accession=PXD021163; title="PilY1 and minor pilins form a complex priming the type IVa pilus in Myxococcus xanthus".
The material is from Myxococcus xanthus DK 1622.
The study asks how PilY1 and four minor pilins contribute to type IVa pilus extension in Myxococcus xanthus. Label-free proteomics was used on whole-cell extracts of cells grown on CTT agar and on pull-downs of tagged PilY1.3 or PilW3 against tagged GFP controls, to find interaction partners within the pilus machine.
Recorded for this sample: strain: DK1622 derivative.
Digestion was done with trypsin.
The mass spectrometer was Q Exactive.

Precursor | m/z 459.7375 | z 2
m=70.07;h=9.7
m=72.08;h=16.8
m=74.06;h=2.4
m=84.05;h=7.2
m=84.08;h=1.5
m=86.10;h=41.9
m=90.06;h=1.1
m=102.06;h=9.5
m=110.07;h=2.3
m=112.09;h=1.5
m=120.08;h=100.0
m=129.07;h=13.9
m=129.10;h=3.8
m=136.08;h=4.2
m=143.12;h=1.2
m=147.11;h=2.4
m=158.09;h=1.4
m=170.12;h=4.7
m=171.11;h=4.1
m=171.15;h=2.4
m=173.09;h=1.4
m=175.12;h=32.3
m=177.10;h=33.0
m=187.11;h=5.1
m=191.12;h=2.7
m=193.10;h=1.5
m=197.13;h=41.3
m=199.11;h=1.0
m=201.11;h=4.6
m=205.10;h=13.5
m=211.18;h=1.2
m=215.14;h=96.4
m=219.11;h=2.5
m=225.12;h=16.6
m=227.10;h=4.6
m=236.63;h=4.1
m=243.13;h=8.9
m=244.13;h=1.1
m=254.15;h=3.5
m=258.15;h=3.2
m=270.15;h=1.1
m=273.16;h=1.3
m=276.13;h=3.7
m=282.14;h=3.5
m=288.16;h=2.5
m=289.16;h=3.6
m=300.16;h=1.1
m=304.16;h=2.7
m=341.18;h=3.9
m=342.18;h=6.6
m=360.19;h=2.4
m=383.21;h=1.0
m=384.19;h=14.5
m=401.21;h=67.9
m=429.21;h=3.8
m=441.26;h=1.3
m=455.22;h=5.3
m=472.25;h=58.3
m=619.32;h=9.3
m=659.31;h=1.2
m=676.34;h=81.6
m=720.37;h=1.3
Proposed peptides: {"EIGFAPER": "99%"}
Chemical formula: C41H63N11O13
Error: -0.3 ppm
Explained intensity: 82%
Backbone bonds with an ion: 6 of 7
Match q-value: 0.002
Protein's organism: Myxococcus xanthus
Order not shown by the fragments: E1-I2
Fragment assignments:
mz,ion
70.07,P immonium
84.05,E-H2O immonium
86.10,L/I immonium
102.06,a1+
112.09,R-NH3 immonium
120.08,F immonium
143.12,internal IG-CO
158.09,y1-NH3+
171.11,internal IG
175.12,y1+
177.10,internal GF-CO
191.12,internal FA-CO
199.11,internal PE-CO
205.10,internal GF
215.14,a2+
219.11,internal FA
225.12,b2-H2O+
227.10,internal PE
236.63,y4++
243.13,b2+
276.13,internal GFA
282.14,b3-H2O+
300.16,b3+
304.16,y2+
383.21,y3-H2O+
384.19,y3-NH3+
401.21,y3+
429.21,b4-H2O+
455.22,y4-NH3+
472.25,y4+
619.32,y5+
659.31,y6-NH3+
676.34,y6+